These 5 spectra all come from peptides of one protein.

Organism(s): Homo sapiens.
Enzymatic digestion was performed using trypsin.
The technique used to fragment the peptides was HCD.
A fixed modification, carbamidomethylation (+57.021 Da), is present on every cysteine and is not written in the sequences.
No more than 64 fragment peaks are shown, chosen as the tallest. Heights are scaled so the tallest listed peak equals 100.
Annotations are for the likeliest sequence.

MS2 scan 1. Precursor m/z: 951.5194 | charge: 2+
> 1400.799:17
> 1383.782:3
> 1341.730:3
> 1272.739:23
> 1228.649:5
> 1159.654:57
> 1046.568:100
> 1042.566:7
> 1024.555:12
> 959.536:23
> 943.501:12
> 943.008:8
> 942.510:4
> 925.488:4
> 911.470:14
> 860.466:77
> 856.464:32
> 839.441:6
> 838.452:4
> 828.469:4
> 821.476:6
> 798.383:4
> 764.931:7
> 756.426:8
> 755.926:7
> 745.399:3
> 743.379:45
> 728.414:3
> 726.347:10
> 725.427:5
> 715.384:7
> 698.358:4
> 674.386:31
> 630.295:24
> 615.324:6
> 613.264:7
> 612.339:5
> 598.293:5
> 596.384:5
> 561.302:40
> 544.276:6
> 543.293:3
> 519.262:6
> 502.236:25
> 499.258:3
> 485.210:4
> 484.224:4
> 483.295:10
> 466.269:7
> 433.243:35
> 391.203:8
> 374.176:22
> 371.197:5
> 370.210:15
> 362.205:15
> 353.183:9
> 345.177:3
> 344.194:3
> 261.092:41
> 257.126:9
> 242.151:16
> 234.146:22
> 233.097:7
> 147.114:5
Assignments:
1046.568 y9+
860.466 y7+
1159.654 y10+
743.379 b6+
261.092 b2+
561.302 y5+
433.243 y4+
856.464 b7+
674.386 y6+
502.236 b4+
630.295 b5+
1272.739 y11+
959.536 y8+
374.176 b3+
234.146 y2+
1400.799 y12+
242.151 internal-LQ
370.210 internal-LQQ
362.205 y3+
943.501 b8+
1024.555 b9-H2O+
726.347 b6-NH3+
483.295 internal-LQQL
353.183 internal-ELQ-H2O
257.126 internal-QQ
756.426 y13-NH3++
943.008 precursor-NH3++
613.264 b5-NH3+
233.097 a2+
1042.566 b9+
755.926 y13-H2O++
715.384 a6+
764.931 y13++
821.476 y14++
544.276 y5-NH3+
839.441 b7-NH3+
147.114 y1+
371.197 internal-ELQ
1228.649 b10+
485.210 b4-NH3+
484.224 b4-H2O+
828.469 a7+
925.488 b8-H2O+
838.452 b7-H2O+
942.510 precursor-H2O++
543.293 y5-H2O+
344.194 y3-H2O+
345.177 y3-NH3+
1383.782 y12-NH3+
1341.730 b11+
Best hit: MELQQLISVWIQAQSK
ID confidence: 0.99

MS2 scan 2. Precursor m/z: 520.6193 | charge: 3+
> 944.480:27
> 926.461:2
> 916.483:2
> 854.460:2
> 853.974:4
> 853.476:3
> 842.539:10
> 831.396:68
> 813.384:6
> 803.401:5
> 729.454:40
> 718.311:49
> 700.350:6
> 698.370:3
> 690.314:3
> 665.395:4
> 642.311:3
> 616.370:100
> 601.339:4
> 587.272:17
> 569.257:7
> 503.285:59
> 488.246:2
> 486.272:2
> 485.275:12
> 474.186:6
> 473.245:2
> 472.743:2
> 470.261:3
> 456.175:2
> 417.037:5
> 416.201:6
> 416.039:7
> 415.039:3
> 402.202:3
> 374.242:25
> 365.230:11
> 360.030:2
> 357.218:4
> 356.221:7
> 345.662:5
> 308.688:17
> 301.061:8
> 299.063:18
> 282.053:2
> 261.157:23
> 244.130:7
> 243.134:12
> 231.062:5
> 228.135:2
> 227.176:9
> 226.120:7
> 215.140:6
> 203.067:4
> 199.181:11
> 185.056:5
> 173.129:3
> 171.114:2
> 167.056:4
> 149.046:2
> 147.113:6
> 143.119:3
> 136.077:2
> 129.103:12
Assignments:
616.370 y5+
831.396 b7+
503.285 y4+
718.311 b6+
729.454 y6+
944.480 b8+
374.242 y3+
261.157 y2+
308.688 y5++
587.272 b5+
129.103 y1-H2O+
485.275 y4-H2O+
243.134 internal-LE
199.181 internal-LL-CO
365.230 y6++
842.539 y7+
227.176 internal-LL
244.130 y2-NH3+
569.257 b5-H2O+
356.221 internal-LLE
813.384 b7-H2O+
474.186 b4+
215.140 internal-LE-CO
147.113 y1+
416.201 b7++
803.401 a7+
231.062 b2+
665.395 y11++
203.067 a2+
357.218 y3-NH3+
698.370 b12-H2O++
690.314 a6+
470.261 internal-LEIN
473.245 b8++ 13C
472.743 b8++
228.135 internal-IN
926.461 b8-H2O+
456.175 b4-H2O+
916.483 a8+
Best hit: DDDKLMLLLEINK
ID confidence: 0.99

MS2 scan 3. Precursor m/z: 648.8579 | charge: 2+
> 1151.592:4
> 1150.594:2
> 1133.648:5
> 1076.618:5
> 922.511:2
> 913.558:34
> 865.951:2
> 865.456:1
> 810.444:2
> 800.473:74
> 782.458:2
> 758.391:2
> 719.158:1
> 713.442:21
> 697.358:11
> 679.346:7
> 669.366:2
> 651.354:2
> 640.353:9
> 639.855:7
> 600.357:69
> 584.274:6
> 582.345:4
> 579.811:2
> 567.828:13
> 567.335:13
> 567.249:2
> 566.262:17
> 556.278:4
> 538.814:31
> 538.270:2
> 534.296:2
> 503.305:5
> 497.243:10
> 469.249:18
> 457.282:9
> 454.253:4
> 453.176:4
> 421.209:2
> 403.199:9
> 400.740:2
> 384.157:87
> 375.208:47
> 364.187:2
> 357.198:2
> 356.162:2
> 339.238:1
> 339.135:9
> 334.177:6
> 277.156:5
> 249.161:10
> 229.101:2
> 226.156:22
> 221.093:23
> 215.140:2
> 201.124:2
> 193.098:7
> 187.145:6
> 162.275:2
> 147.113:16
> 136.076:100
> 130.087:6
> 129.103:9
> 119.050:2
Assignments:
136.076 Imm-Y
384.157 b3+
800.473 y7+
600.357 y5+
375.208 y3+
913.558 y8+
538.814 y9++
221.093 b2+
226.156 internal-PK
713.442 y6+
469.249 a4+
566.262 b5-H2O+
147.113 y1+
697.358 b6+
249.161 internal-YL-CO
497.243 b4+
457.282 y8++
129.103 y1-H2O+
640.353 precursor-H2O++ 13C
639.855 precursor-H2O++
193.098 a2+
679.346 b6-H2O+
584.274 b5+
334.177 internal-GYL
130.087 y1-NH3+
277.156 internal-YL
1076.618 y9+
1133.648 y10+
503.305 y4+
454.253 internal-PKPM
556.278 a5+
229.101 internal-PM
922.511 b8+
357.198 y3-H2O+
421.209 internal-GYLS
782.458 y7-H2O+
356.162 a3+
669.366 a6+
1150.594 b10+
400.740 y7++
201.124 internal-LS
364.187 internal-YLS
339.238 internal-LPK
Best hit: YGYLSLPKPMK
ID confidence: 0.99

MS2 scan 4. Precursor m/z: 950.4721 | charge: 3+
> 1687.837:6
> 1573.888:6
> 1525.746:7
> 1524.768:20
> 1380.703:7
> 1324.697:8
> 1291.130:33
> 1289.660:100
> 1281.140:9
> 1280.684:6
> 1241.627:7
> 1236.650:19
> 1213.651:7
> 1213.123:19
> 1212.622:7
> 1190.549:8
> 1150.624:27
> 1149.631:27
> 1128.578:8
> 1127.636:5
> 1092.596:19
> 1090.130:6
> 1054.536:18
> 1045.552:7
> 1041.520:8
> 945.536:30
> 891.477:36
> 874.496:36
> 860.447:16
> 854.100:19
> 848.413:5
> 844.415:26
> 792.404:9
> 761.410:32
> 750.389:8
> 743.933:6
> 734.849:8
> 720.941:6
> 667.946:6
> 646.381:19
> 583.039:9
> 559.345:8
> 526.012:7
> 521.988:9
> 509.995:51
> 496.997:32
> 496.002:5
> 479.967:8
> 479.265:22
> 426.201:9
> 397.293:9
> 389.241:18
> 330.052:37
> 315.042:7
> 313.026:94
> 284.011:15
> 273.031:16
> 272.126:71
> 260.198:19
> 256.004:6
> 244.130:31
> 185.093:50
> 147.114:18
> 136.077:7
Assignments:
1289.660 y29++
272.126 b3+
185.093 b2+
874.496 y8+
761.410 y7+
244.130 a3+
945.536 y9+
1149.631 y11+
844.415 y17++
479.265 internal-PGPAGV
1524.768 y16+
646.381 y6+
260.198 y2+
1213.123 y27++ 13C
1236.650 y12+
1092.596 y10+
389.241 y3+
147.114 y1+
426.201 b5+
1281.140 y29-NH3++
559.345 y5+
1128.578 y25++
1041.520 y23-H2O++
750.389 b9+
1380.703 y14+
136.077 Imm-Y
1212.622 y27++
1687.837 y17+
Best hit: (+42.01)-AASPGPAGVGGAGAVYGSGSSGFALDSGLEIK
ID confidence: 0.99

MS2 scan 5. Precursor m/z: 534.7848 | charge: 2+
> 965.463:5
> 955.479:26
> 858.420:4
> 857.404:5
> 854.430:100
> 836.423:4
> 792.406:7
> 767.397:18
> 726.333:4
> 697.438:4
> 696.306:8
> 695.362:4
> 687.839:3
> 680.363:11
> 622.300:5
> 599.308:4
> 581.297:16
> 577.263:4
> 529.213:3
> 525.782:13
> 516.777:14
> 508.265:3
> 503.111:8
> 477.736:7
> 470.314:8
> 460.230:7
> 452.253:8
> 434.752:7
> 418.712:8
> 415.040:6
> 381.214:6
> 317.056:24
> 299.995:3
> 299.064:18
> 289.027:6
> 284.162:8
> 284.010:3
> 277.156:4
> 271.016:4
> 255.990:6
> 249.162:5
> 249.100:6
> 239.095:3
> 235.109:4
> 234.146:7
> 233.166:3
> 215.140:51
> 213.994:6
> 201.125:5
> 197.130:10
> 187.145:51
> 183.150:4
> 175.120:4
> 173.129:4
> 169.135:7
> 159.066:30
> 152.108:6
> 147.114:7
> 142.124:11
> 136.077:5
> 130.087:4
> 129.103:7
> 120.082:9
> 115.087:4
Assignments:
854.430 y8+
187.145 a2+
215.140 b2+
955.479 y9+
767.397 y7+
581.297 y5+
525.782 precursor-H2O++
680.363 y6+
197.130 b2-H2O+
120.082 Imm-F
418.712 y8-H2O++
284.162 b3-H2O+
452.253 y4+
129.103 y1-H2O+
234.146 y2+
147.114 y1+
381.214 y3+
836.423 y8-H2O+
599.308 b6-H2O+
235.109 internal-FS
130.087 y1-NH3+
Best hit: LTSSVQ(+0.98)AFSK
ID confidence: 0.99

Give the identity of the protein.
Alpha-catulin (CTNNAL1, Q9UBT7).

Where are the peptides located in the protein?
AASPGPAGVGGAGAVYGSGSSGFALDSGLEIK (2-33), MELQQLISVWIQAQSK (355-370), YGYLSLPKPMK (534-544), LTSSVQAFSK (637-646), DDDKLMLLLEINK (650-662).

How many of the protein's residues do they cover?
Out of 734 residues, 82; that is 11%.